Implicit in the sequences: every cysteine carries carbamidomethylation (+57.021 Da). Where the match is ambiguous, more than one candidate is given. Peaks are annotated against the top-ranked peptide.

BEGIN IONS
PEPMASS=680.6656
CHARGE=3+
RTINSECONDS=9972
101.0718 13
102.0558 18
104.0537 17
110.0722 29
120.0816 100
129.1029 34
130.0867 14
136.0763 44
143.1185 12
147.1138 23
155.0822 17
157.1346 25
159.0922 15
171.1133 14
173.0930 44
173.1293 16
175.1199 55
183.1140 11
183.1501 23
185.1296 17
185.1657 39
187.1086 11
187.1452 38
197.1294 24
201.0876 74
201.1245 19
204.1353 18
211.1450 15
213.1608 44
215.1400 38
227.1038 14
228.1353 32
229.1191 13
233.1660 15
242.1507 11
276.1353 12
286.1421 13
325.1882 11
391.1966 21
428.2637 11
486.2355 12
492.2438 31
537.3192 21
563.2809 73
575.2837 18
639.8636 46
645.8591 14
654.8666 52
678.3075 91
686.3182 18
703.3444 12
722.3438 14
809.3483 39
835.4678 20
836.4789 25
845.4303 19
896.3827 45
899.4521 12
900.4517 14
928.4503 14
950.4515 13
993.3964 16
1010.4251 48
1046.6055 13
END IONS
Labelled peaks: y1 at 175.1199; y3 at 391.1966; y4 at 492.2438; y5 at 563.2809; y6 at 678.3075; y7 at 809.3483; y8 at 896.3827; y9 at 1010.4251; b2 at 201.0876; b5 at 575.2837; b7 at 703.3444; y9-NH3 at 993.3964; b7-NH3 at 686.3182; b9-NH3 at 900.4517; a2 at 173.0930; int(AI-CO) at 157.1346; int(AI) at 185.1296; int(IT-CO) at 187.1452; int(IT-H2O) at 197.1294; int(IT) at 215.1400; int(LN) at 228.1353; int(GAI) at 242.1507; int(FGA) at 276.1353; imm E at 102.0558; imm M at 104.0537; imm F at 120.0816
Peptide matches:
1) AELNFGAITLNSMDATSER | 0.99
Share of listed intensity explained: 55%; Cleavages seen: 11 of 18; Protein match: Argininosuccinate lyase (ASL, P04424); Residues whose order the peaks leave open: A1-E2, L3-F5, G6-A7, I8-L10, S17-E18

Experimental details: Sample origin: Homo sapiens. Proteins were digested with trypsin. Fragmentation type: HCD.